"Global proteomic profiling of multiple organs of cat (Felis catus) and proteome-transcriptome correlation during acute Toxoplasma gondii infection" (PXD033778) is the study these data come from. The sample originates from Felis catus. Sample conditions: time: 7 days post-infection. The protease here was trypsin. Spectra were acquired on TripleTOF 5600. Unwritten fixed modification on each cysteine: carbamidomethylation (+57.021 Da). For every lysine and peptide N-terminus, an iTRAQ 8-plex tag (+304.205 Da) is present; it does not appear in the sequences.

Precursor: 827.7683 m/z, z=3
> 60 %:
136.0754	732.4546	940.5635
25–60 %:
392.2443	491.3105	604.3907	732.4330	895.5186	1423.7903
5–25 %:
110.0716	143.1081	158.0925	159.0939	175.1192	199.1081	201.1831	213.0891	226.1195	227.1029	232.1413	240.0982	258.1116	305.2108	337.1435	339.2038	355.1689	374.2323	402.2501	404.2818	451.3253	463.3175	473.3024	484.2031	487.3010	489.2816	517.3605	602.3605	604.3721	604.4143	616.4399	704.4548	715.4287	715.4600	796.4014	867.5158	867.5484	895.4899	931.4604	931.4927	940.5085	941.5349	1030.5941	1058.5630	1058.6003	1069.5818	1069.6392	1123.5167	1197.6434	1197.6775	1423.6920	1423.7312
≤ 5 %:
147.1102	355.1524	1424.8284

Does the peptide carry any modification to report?
No modification to report.

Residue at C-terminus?
Arginine [R].

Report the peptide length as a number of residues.
Number of residues: 19.

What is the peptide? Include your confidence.
SVIQYYPEQEPQLLSGIGR [90%]

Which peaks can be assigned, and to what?
  175.1192 y1
  232.1413 y2
  402.2501 y4
  489.2816 y5
  602.3605 y6
  715.4600 y7
  940.5635 y9
  1069.5818 y10
  1197.6434 y11
  1423.7312 y13
  392.2443 b1
  491.3105 b2
  604.3907 b3
  732.4546 b4
  895.5186 b5
  1058.6003 b6
  158.0925 y1-NH3
  473.3024 b2-H2O
  715.4287 b4-NH3
  463.3175 a2
  199.1081 internal PE-CO
  226.1195 internal PQ
  227.1029 internal PE
  339.2038 internal PQL
  484.2031 internal PEQE
  136.0754 immonium Y
  305.2108 tag ion

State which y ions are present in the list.
y1, y2, y4, y5, y6, y7, y9, y10, y11 and y13.

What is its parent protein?
Trafficking protein particle complex 12 (TRAPPC12, A0ABI7VQ63), residues 712 to 730.

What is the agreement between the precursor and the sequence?
From the calculated m/z, 827.7812, an error of -15.6 ppm follows.